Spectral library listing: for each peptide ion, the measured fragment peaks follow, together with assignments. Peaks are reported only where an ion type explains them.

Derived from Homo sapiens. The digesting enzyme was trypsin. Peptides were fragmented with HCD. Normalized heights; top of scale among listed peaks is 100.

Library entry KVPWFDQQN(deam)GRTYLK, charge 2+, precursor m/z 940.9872
120.0807 14 Imm-F
129.1021 100 y1-18
130.0859 12 y1-17
136.0755 20 Imm-Y
147.1126 27 y1
159.0913 23 Imm-W
260.1960 8 y2
431.2069 16 int PWF
546.2338 29 int PWFD
685.8369 10 y11^2
737.4291 83 y6
778.8755 9 y12^2
779.3781 14 y12^2 13C
818.8976 9 y13-17^2
819.3962 11 y13-17^2 13C
827.4040 52 y13^2
834.4479 9 y7-18
852.4592 36 y7
980.5167 24 y8
1091.5477 15 y9-17
1108.5728 45 y9
1223.6007 40 y10
1352.6534 8 y11-18
1353.6536 10 y11-18 13C
1370.6685 51 y11
1556.7444 13 y12
1557.7516 13 y12 13C
1653.7980 19 y13
1654.8052 25 y13 13C
P(correct): 0.99

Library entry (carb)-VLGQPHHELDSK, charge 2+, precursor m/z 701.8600
110.0725 18 Imm-H
115.0871 31 a1
129.1025 36 y1-18
130.0870 11 y1-17
143.0817 51 b1
147.1128 24 y1
216.1361 17 y2-18
234.1451 100 y2
256.1656 36 b2
299.1722 29 int LGQ
313.1884 25 b3
349.1740 18 y3
372.1785 6 int PHH
462.2591 12 y4
591.3069 13 y5
728.3564 34 y6
865.4239 14 y7
944.4713 16 y8-18
962.4685 93 y8
1147.5591 28 y10
1169.5881 18 b10
P(correct): 0.99

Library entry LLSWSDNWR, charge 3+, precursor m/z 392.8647
158.0928 12 y1-17
159.0921 69 Imm-W
175.1193 74 y1
199.1814 85 a2
227.1759 49 b2
361.1985 59 y2
475.2397 100 y3
590.2649 48 y4
677.3007 34 y5
P(correct): 0.99

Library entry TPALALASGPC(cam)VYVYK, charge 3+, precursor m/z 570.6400
129.1025 23 y1-18
130.0865 14 y1-17
136.0759 100 Imm-Y
147.1129 27 y1
171.1129 7 a2
199.1072 6 b2
270.1452 7 b3
282.1819 9 int PAL
310.1776 23 y2
353.2179 8 int PALA
383.2275 6 b4
409.2463 9 y3
436.2582 7 b5-18
454.2662 19 b5
520.2262 7 int PC(cam)VY
549.3394 6 b6-18
567.3510 15 b6
572.3098 14 y4
638.3928 6 b7
671.3768 12 y5
831.4063 16 y6
928.4634 14 y7
985.4973 6 y8
P(correct): 0.90

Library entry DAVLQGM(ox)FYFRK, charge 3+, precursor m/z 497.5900
120.0814 11 Imm-F
129.1028 7 y1-18
136.0764 5 Imm-Y
147.1133 6 y1
159.0771 100 a2
185.1656 31 int VL-28
187.0721 86 b2
213.1605 10 int VL
242.1508 25 int LQ
258.1451 6 a3
286.1407 28 b3
299.1725 8 int LQG
303.2152 9 y2
380.7116 5 y5^2
450.2836 22 y3
450.7415 13 y7-64^2
482.7408 24 y7^2
514.7713 15 y8-64^2
538.2603 52 y8-17^2
546.7713 27 y8^2
571.3137 26 y9-64^2
603.3130 46 y9^2
613.3486 27 y4
620.8505 8 y10-64^2
621.3505 9 y10-64^2 13C
652.8476 14 y10^2
760.4164 34 y5
843.4529 7 y6-64
900.4748 57 y7-64
907.4475 7 y6
964.4734 54 y7
1028.5342 15 y8-64
1092.5341 13 y8
P(correct): 0.99